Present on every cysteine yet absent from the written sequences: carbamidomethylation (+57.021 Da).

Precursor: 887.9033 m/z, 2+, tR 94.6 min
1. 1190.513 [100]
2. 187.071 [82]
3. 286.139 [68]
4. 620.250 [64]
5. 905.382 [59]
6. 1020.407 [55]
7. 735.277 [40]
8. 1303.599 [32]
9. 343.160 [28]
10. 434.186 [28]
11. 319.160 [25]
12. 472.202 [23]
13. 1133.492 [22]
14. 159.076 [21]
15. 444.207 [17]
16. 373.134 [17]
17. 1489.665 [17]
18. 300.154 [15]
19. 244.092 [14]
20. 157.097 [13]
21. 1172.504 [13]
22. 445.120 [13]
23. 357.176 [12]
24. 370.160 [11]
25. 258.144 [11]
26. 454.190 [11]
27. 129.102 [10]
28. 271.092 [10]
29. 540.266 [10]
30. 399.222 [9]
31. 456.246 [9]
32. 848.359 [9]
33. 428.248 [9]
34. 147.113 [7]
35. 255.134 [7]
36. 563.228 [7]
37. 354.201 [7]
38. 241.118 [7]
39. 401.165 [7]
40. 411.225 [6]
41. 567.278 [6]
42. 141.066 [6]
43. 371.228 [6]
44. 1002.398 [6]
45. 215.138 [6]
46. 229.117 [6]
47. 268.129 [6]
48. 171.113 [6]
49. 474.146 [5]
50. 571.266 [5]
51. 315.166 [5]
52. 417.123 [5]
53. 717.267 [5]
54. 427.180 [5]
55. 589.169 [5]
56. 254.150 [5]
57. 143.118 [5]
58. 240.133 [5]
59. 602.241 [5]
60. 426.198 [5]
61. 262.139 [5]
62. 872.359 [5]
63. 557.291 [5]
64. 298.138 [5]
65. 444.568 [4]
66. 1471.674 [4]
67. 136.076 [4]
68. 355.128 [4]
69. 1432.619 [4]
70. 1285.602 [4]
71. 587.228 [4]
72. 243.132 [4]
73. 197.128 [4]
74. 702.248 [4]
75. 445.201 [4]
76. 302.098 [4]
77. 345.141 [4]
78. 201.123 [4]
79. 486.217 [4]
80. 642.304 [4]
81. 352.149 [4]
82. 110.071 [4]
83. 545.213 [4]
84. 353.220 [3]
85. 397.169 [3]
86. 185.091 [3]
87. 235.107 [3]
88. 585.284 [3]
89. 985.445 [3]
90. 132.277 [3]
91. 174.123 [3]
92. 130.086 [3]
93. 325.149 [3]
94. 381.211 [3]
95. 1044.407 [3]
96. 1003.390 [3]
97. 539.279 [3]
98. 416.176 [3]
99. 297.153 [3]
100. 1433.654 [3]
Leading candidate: GEVGEIGLDGLDGEDGDK
Assignment confidence: near certain, 99%
Modified residues: none
Precursor error: +0.9 ppm
Bonds covered: 16 of 17
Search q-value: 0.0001
Protein's organism: Homo sapiens
Observed mass: 1773.792 Da
Order not fixed by the main ion series: G1-E2
Peak identities: 1190.513: y12, 187.071: b2, 286.139: b3, 620.250: y6, 905.382: y9, 1020.407: y10, 735.277: y7, 1303.599: y13, 343.160: b4, 434.186: y4, 319.160: y3, 472.202: b5, 1133.492: y11, 159.076: a2, 444.207: a5, 1489.665: y15, 300.154: int GEI, 157.097: int VG, 1172.504: y12-H2O, 357.176: int GEIG, 258.144: a3, 454.190: b5-H2O, 129.102: y1-H2O, 399.222: int VGEI, 848.359: y8, 147.113: y1, 563.228: y5, 401.165: int DGLD, 567.278: b6-H2O, 1002.398: y10-H2O, 215.138: int EI-CO, 229.117: int EV, 268.129: b3-H2O, 171.113: int IG, 315.166: a4, 417.123: int DGED, 717.267: y7-H2O, 143.118: int IG-CO, 602.241: y6-H2O, 262.139: y2, 557.291: a6, 243.132: int EI, 302.098: int DGE, 201.123: int EV-CO, 642.304: b7, 545.213: y5-H2O, 585.284: b6, 130.086: y1-NH3, 325.149: b4-H2O, 1003.390: y10-NH3, 416.176: y4-H2O

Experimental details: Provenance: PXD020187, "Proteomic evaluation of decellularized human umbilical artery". Sample organism: Homo sapiens. The sample: material: umbilical artery; treatment: native (not decellularized). Digestion: trypsin. Precursors were fragmented using HCD; instrument: LTQ.